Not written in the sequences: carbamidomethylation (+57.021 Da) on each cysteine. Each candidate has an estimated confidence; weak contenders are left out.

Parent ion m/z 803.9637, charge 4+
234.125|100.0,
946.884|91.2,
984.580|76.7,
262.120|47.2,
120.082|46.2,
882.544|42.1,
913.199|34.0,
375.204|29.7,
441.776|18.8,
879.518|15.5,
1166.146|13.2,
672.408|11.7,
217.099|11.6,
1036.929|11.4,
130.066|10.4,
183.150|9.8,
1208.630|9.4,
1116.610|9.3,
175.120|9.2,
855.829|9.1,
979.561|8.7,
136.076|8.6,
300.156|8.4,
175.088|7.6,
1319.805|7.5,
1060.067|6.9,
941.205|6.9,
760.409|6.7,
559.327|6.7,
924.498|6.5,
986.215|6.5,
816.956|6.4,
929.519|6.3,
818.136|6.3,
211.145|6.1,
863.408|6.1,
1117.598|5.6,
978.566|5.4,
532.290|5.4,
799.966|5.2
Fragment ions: y1 at 175.120, y5 at 559.327, y6 at 672.408, y8 at 882.544, y8^2 at 441.776, y12 at 1319.805, y22^3 at 818.136, y23^3 at 855.829, y24^3 at 879.518, y25^3 at 913.199, y26^3 at 946.884, y27^3 at 984.580, b2 at 262.120, b3 at 375.204, b19^2 at 1060.067, b20^2 at 1116.610, b21^2 at 1166.146, a2 at 234.125, int(PI-28) at 183.150, int(PI) at 211.145, imm(F) at 120.082
Leading candidate: NFLTTAIRPHGIFGPRDPQLVPILIEAAR
Conf.: 99%
PTMs: none
Elemental formula: C148H238N42O38
Mass error: +8.5 ppm
Matched intensity: 81%
Organism: Homo sapiens
Measured neutral mass: 3211.826 Da
Order taken from the database: N1-F2, R8-D17, P18-Q19, P22-I23, I25-A28

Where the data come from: The material is from Homo sapiens. The sample: material: cell line; clinical group: cervical cancer; strain: ME180. Digested with trypsin. The fragments were produced by HCD.